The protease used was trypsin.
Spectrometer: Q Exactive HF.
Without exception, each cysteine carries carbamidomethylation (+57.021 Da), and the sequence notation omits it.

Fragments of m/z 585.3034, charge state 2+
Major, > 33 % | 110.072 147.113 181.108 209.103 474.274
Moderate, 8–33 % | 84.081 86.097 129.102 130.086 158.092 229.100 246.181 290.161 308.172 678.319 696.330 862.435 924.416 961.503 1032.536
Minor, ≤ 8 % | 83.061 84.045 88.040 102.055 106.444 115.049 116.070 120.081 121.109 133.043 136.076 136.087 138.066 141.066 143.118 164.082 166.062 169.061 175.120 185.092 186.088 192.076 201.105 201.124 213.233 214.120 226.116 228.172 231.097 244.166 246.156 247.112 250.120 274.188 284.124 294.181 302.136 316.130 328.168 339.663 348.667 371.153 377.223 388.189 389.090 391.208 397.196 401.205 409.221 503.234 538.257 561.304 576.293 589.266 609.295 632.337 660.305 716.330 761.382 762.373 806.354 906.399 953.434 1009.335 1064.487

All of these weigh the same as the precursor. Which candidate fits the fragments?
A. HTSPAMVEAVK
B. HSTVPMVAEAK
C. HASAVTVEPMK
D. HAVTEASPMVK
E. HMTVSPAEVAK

Candidate D. Tally of matched b and y ions: 4 for A, 2 for B, 4 for C, 19 for D and 2 for E.

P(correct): 99%
Peak labels: imm(E-H2O) = 84.045 | imm(K-NH3) = 84.081 | imm(E) = 102.055 | imm(H) = 110.072 | y_1-H2O = 129.102 | y_1-NH3 = 130.086 | y_1 = 147.113 | a_2 = 181.108 | internal SP = 185.092 | internal PM-CO = 201.105 | internal VT = 201.124 | b_2 = 209.103 | y_2-H2O = 228.172 | internal PM = 229.100 | internal TE = 231.097 | y_2 = 246.181 | internal TEA-H2O = 284.124 | b_3-H2O = 290.161 | internal TEA = 302.136 | b_3 = 308.172 | internal SPM = 316.130 | internal PMV = 328.168 | b_7-H2O++ = 339.663 | b_7++ = 348.667 | y_3 = 377.223 | b_8-H2O++ = 388.189 | b_4-H2O = 391.208 | b_8++ = 397.196 | internal AVTE = 401.205 | b_4 = 409.221 | y_4 = 474.274 | b_5 = 538.257 | y_5 = 561.304 | parent-H2O++ = 576.293 | b_6 = 609.295 | y_6 = 632.337 | b_7-H2O = 678.319 | b_7 = 696.330 | y_7 = 761.382 | y_8 = 862.435 | b_9-H2O = 906.399 | b_9 = 924.416 | y_9 = 961.503 | y_10 = 1032.536